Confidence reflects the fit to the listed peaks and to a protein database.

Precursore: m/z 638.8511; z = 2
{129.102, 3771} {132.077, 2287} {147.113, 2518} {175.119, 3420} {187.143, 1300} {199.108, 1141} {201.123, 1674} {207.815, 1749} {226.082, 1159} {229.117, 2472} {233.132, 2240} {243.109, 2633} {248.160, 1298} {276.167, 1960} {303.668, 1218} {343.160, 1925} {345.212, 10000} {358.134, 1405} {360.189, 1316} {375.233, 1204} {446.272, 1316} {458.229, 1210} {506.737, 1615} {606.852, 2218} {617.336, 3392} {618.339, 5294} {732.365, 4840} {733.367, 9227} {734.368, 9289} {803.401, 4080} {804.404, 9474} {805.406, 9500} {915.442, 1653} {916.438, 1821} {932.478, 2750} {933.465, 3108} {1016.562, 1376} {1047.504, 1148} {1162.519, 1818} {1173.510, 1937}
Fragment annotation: 147.113 [y_1 +K] | 248.160 [y_2 +T] | 345.212 [y_3 +P] | 1016.562 [y_9] | 932.478 [b_8] | 129.102 [y_1-H2O] | 458.229 [b_8-NH3++] | 233.132 [a_2] | 606.852 [precursor-CH4SO++]
Putative peptide: M[Oxidation]INKNTTIPTK (confidence 0.90)
Mods: oxidation on M1; Elemental formula: C54H97N15O18S; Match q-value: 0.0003

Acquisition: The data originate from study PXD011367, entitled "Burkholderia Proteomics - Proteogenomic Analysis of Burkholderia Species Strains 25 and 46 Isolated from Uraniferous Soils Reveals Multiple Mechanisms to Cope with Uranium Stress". The sample derives from Burkholderia sp. H5.7(2011). Recorded for this sample: strain: SRS-46; genome: SAMN08567954; material: cells; treatment: uranyl nitrate; dose: 1000 µM uranium; time: 1 day; medium: 4 M medium with 0.04% yeast extract. Protease: trypsin. Spectra were acquired on Q Exactive.